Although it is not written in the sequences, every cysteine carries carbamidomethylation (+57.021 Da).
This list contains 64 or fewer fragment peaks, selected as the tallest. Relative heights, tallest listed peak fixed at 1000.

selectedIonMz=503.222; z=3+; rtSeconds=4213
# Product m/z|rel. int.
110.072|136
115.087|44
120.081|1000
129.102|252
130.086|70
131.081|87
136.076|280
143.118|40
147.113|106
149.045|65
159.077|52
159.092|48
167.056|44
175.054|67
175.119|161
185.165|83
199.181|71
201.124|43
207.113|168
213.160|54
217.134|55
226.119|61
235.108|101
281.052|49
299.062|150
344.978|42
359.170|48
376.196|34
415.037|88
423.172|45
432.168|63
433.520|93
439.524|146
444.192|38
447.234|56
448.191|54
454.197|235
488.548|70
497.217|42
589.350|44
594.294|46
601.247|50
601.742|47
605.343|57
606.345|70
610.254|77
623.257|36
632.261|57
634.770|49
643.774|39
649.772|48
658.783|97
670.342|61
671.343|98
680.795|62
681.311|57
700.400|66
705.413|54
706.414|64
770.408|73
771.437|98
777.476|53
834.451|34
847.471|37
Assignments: 120.081 (immonium F), 454.197 (y12^3+), 175.119 (y1), 680.795 (y12^2+), 632.261 (y11^2+), 447.234 (y4), 217.134 (a2), 359.170 (y3-NH3), 594.294 (y5), 497.217 (precursor-H2O^3+), 623.257 (y11-H2O^2+), 376.196 (y3)
What it could be:
* FPQLDSTSFANSR and a calcium ion in place of two protons (+37.947 Da), position not fixed by the fragments, probability 70%
Observed mass: 1506.644 Da

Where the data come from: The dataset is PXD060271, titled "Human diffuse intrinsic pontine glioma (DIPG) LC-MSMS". Material from Homo sapiens was analysed. Sample conditions: material: cells; extract: anti-Flag immunoprecipitation. Proteins were digested with trypsin. Spectra were acquired by HCD fragmentation; the instrument was Q Exactive HF.